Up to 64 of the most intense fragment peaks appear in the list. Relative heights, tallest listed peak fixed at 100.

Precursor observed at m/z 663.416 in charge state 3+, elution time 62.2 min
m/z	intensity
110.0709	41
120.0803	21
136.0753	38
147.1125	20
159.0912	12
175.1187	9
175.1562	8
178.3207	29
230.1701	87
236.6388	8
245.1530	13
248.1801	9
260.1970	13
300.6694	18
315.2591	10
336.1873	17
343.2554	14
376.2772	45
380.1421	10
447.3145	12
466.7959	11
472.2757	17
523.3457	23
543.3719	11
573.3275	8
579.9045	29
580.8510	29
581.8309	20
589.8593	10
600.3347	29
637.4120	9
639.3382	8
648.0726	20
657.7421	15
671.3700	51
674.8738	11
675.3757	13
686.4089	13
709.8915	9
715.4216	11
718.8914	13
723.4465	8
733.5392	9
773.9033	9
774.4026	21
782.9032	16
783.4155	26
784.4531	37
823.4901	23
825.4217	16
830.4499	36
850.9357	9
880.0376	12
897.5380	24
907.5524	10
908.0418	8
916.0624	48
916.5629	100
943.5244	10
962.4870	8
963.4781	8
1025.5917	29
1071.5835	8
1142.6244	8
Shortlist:
#1 [+229.1629]-LK[+72.0211]GDDLQAIK[+229.1629]K[+229.1629]	75%
Fragment annotation: 376.2772: y1, 733.5392: y2, 579.9045: y6(2+), 637.4120: y7(2+), 723.4465: y9(2+), 823.4901: y10(2+), 343.2554: b1, 543.3719: b2, 715.4216: b4, 830.4499: b5, 943.5244: b6, 472.2757: b6(2+), 1071.5835: b7, 1142.6244: b8, 686.4089: y8-NH3(2+), 315.2591: a1, 657.7421: p-NH3(3+), 230.1701: tag ion

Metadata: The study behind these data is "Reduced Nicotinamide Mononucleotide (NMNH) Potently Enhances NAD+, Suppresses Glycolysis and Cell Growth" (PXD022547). Species sampled: Homo sapiens. Recorded for this sample: material: cultured cells. Proteolysis: trypsin. Acquisition details: instrument Orbitrap Fusion Lumos, fragmentation HCD.